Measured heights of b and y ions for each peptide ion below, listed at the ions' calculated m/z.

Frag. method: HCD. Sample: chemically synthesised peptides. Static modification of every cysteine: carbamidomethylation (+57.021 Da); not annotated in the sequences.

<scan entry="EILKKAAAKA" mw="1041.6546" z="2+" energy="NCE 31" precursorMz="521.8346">
<mass>218.150 243.134 289.187 344.229 360.224 400.771 431.261 457.313 477.311 559.356 612.408 683.445 687.451 754.482 800.535 825.519</mass>
<intensity>0.27 0.33 0.09 0.04 0.06 0.38 0.08 0.16 1.00 0.24 0.04 0.05 0.29 0.08 0.38 0.17</intensity>
<annotation>"y2" "b2" "y3" "y7(2+)" "y4" "y8(2+)" "y5" "y9(2+)" "b9(2+)" "y6" "b5" "b6" "y7" "b7" "y8" "b8"</annotation>
</scan>

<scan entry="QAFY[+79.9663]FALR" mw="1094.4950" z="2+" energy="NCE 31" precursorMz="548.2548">
<mass>175.119 200.103 288.203 347.171 359.240 448.707 484.225 506.309 749.338 896.407 967.444</mass>
<intensity>0.33 0.10 0.22 0.04 0.39 1.00 0.03 0.93 0.98 0.81 0.18</intensity>
<annotation>"y1" "b2" "y2" "b3" "y3" "y6(2+)" "y7(2+)" "y4" "y5" "y6" "y7"</annotation>
</scan>

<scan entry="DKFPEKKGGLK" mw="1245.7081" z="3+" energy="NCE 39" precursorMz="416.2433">
<mass>147.113 244.129 260.197 315.719 317.218 374.240 391.198 428.766 502.335 630.430 759.472 856.525</mass>
<intensity>0.85 0.53 0.16 0.07 0.09 0.71 0.22 1.00 0.46 0.37 0.34 0.27</intensity>
<annotation>"y1" "b2" "y2" "y6(2+)" "y3" "y4" "b3" "y8(2+)" "y5" "y6" "y7" "y8"</annotation>
</scan>

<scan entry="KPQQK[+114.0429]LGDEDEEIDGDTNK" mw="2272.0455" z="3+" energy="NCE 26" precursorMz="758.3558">
<mass>147.113 226.155 261.156 354.214 362.203 419.251 447.761 477.230 482.272 505.275 510.728 534.252 569.796 627.310 632.762 649.279 691.831 718.787 724.410 756.352 762.363 775.329 812.894 837.494 870.408 891.405 894.516 896.398 956.432 1006.956 1009.543 1020.448 1024.456 1063.977 1072.983 1135.475 1138.585 1253.612 1264.518 1379.544 1382.655 1436.566</mass>
<intensity>0.07 0.22 0.07 0.09 0.20 0.13 0.04 0.03 0.08 0.22 0.02 0.46 0.26 0.43 0.03 1.00 0.41 0.05 0.12 0.84 0.83 0.05 0.40 0.24 0.23 0.60 0.08 0.04 0.11 0.06 0.14 0.38 0.03 0.05 0.13 0.32 0.07 0.05 0.14 0.06 0.04 0.14</intensity>
<annotation>"y1" "b2" "y2" "b3" "y3" "b6(2+)" "b7(2+)" "y4" "b4" "b8(2+)" "y9(2+)" "y5" "b9(2+)" "b10(2+)" "y11(2+)" "y6" "b11(2+)" "y13(2+)" "b5" "b12(2+)" "y7" "y14(2+)" "b13(2+)" "b6" "b14(2+)" "y8" "b7" "y15(2+)" "b16(2+)" "b17(2+)" "b8" "y9" "y17(2+)" "b18(2+)" "y18(2+)" "y10" "b9" "b10" "y11" "y12" "b11" "y13"</annotation>
</scan>

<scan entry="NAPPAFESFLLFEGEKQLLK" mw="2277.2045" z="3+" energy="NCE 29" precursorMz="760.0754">
<mass>147.113 186.087 260.197 283.140 373.281 408.253 472.774 501.340 546.308 602.850 629.434 758.477 815.499 840.964 889.443 914.498 944.541 950.017 998.543 1047.069 1091.609 1204.694 1317.778</mass>
<intensity>0.17 0.19 0.11 0.22 0.03 0.08 0.06 0.08 0.11 0.06 0.08 0.03 0.25 0.08 0.36 0.17 0.22 0.17 0.83 1.00 0.33 0.11 0.08</intensity>
<annotation>"y1" "b2" "y2" "b3" "y3" "y7(2+)" "y8(2+)" "y4" "y9(2+)" "y10(2+)" "y5" "y6" "y7" "y14(2+)" "b16(2+)" "y15(2+)" "y8" "y16(2+)" "y17(2+)" "y18(2+)" "y9" "y10" "y11"</annotation>
</scan>

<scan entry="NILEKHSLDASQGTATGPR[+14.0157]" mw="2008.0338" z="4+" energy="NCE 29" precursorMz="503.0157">
<mass>143.597 189.135 222.632 228.134 258.150 286.187 341.218 343.209 411.727 444.257 444.730 465.241 470.261 471.236 515.294 525.783 561.301 604.817 616.341 668.846 673.363 697.357 747.881 783.400 1121.595 1208.627</mass>
<intensity>0.01 0.07 0.07 0.37 0.02 0.15 0.09 0.52 0.02 1.00 0.04 0.07 0.04 0.10 0.64 0.09 0.09 0.23 0.09 0.12 0.21 0.18 0.02 0.09 0.02 0.02</intensity>
<annotation>"y2(2+)" "y1" "y4(2+)" "b2" "y5(2+)" "y2" "b3" "y3" "b7(2+)" "y4" "y9(2+)" "b13(3+)" "b4" "y14(3+)" "y5" "b9(2+)" "b10(2+)" "b11(2+)" "y6" "b12(2+)" "y7" "b13(2+)" "b14(2+)" "b15(2+)" "b10" "b11"</annotation>
</scan>

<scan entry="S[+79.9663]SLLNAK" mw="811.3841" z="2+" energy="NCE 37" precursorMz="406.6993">
<mass>147.113 218.150 332.193 445.277 558.361 645.393</mass>
<intensity>0.71 0.72 0.74 1.00 0.26 0.07</intensity>
<annotation>"y1" "y2" "y3" "y4" "y5" "y6"</annotation>
</scan>

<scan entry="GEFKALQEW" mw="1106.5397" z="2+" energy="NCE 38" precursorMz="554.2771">
<mass>187.071 205.097 334.140 461.245 462.235 533.272 646.356 774.414 903.457 921.483</mass>
<intensity>0.36 1.00 0.13 0.03 0.09 0.32 0.21 0.15 0.07 0.04</intensity>
<annotation>"b2" "y1" "y2" "y7(2+)" "b4" "b5" "b6" "y6" "b8" "y7"</annotation>
</scan>

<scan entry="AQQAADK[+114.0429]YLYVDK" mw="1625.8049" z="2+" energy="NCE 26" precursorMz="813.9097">
<mass>147.113 200.103 262.140 328.162 361.208 399.199 524.271 637.356 714.362 778.391 800.419 1042.557 1103.548 1157.584 1228.621 1266.611 1299.658 1365.680 1427.717</mass>
<intensity>0.18 0.72 0.76 0.42 0.53 0.41 0.70 0.27 0.43 0.18 0.33 0.38 0.55 0.54 0.81 0.33 1.00 0.35 0.39</intensity>
<annotation>"y1" "b2" "y2" "b3" "y3" "b4" "y4" "y5" "y11(2+)" "y12(2+)" "y6" "y7" "b9" "y8" "y9" "b10" "y10" "b11" "y11"</annotation>
</scan>